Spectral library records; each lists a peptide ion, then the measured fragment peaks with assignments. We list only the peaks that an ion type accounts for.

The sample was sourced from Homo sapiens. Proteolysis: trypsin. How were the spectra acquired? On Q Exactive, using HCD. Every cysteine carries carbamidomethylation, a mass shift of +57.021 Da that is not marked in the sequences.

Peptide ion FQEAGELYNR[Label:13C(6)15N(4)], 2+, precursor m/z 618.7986
	[101.071,9] imm Q
	[102.055,4] imm E
	[120.081,100] imm F
	[136.076,15] imm Y
	[185.127,17] y1+
	[240.097,3] EAG-H2O internal
	[258.108,5] EAG internal
	[259.107,13] b2-NH3+
	[276.133,22] b2+
	[282.145,2] y2-NH3+
	[299.168,5] y2+
	[388.147,3] b3-NH3+
	[405.175,4] b3+
	[462.231,7] y3+
	[536.257,4] y9-H2O++
	[575.319,12] y4+
	[704.349,1] y5+
	[761.381,15] y6+
	[832.417,20] y7+
	[943.439,4] y8-H2O+
	[961.458,31] y8+
	[1072.492,6] y9-NH3+
Assignment confidence: 99%

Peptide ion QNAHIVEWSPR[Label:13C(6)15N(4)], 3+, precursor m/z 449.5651
	[101.071,20] a1+
	[102.055,43] imm E
	[110.071,81] imm H
	[159.091,78] imm W
	[181.108,6] AH-CO internal
	[185.091,8] SP internal
	[185.127,100] y1+
	[209.103,20] AH internal
	[217.100,10] b4-H2O++
	[225.098,12] b2-H2O+
	[226.082,10] b2-NH3+
	[251.149,7] HI internal
	[282.179,48] y2+
	[296.134,13] b3-H2O+
	[322.187,7] AHI internal
	[369.211,48] y3+
	[433.193,38] b4-H2O+
	[434.177,73] b4-NH3+
	[451.205,13] b4+
	[537.276,8] y4-H2O+
	[544.282,10] y9-NH3++
	[546.276,7] b5-H2O+
	[547.260,73] b5-NH3+
	[555.289,61] y4+
	[601.300,18] y10-NH3++
	[646.328,60] b6-NH3+
	[666.317,16] y5-H2O+
	[684.326,37] y5+
	[783.403,33] y6+
	[896.482,13] y7+
Assignment confidence: 99%

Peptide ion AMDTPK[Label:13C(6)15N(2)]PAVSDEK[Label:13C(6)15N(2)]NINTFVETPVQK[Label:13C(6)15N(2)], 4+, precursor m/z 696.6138
	[101.071,5] imm Q
	[102.055,5] imm E
	[104.053,3] imm M
	[120.081,100] imm F
	[137.116,32] y1-H2O+
	[155.127,17] y1+
	[169.097,4] PA internal
	[169.133,9] PV-CO internal
	[175.089,31] a2+
	[189.086,3] DT-CO internal
	[197.128,6] PV internal
	[198.087,3] NT-H2O internal
	[199.107,3] TP internal
	[200.139,5] NI-CO internal
	[201.123,5] VE-CO internal
	[203.084,12] b2+
	[216.097,3] NT internal
	[217.081,6] DT internal
	[228.133,5] NI internal
	[229.118,6] VE internal
	[234.168,32] PK[Label:13C(6)15N(2)] internal
	[240.156,4] y4++
	[247.074,3] MD internal
	[265.175,10] y2-H2O+
	[266.158,18] y2-NH3+
	[268.165,3] PAV internal
	[283.184,16] y2+
	[318.110,6] b3+
	[325.186,15] PVQ internal
	[335.216,3] TPK[Label:13C(6)15N(2)] internal
	[382.253,4] y3+
	[402.258,3] PK[Label:13C(6)15N(2)]PA internal
	[419.157,7] b4+
	[426.233,3] TPVQ internal
	[479.305,45] y4+
	[501.326,6] PK[Label:13C(6)15N(2)]PAV internal
	[580.353,20] y5+
	[652.317,3] b6+
	[691.382,8] y6-H2O+
	[709.393,27] y6+
	[741.858,2] b14-H2O++
	[742.354,3] b14-NH3++
	[750.868,4] b14++
	[790.453,3] y7-H2O+
	[807.408,5] b15++
	[808.463,28] y7+
	[820.408,10] b8+
	[864.431,5] b16++
	[905.952,4] b17-H2O++
	[906.446,8] b17-NH3++
	[914.951,3] b17++
	[919.476,8] b9+
	[955.533,6] y8+
	[1121.536,5] b11+
	[1250.578,5] b12+
Assignment confidence: 99%